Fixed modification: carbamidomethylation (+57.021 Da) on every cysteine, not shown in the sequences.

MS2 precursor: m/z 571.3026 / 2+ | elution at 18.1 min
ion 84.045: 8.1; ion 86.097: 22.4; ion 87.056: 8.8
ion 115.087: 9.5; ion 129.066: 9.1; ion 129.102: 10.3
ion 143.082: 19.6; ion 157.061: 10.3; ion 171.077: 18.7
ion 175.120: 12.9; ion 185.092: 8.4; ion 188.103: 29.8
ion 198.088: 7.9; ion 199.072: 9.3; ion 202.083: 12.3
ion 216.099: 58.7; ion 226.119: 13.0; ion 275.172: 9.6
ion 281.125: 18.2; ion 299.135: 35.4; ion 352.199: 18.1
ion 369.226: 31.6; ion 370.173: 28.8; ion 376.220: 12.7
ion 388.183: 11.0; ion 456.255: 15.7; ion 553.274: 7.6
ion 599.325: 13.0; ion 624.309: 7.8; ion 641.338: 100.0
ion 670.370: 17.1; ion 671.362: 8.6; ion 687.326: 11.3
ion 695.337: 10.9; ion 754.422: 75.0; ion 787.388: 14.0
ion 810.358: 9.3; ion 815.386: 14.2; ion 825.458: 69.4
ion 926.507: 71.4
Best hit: NTTAIANSPPR
ID confidence: very high
Molecular formula: C47H80N16O17; Precursor mass error: +1.7 ppm; Source protein: Histone deacetylase complex subunit SAP18 (FUG_LOCUS477613, A0A4U9ERS0); Location: 87-97; Measured neutral mass: 1140.591 Da
Assignments:
y1: 175.120
y3: 369.226
y4: 456.255
y6: 641.338
y7: 754.422
y8: 825.458
y9: 926.507
b2: 216.099
b4: 388.183
y3-NH3: 352.199
y5-NH3: 553.274
y6-NH3: 624.309
b2-H2O: 198.088
b2-NH3: 199.072
b3-H2O: 299.135
b4-H2O: 370.173
a1: 87.056
a2: 188.103
internal-SP: 185.092
internal-NS: 202.083
Imm-L/I: 86.097

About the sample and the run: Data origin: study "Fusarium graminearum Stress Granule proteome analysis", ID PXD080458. Organism(s): Fusarium graminearum. The digestion used trypsin. Measurements were performed with Q Exactive as the instrument.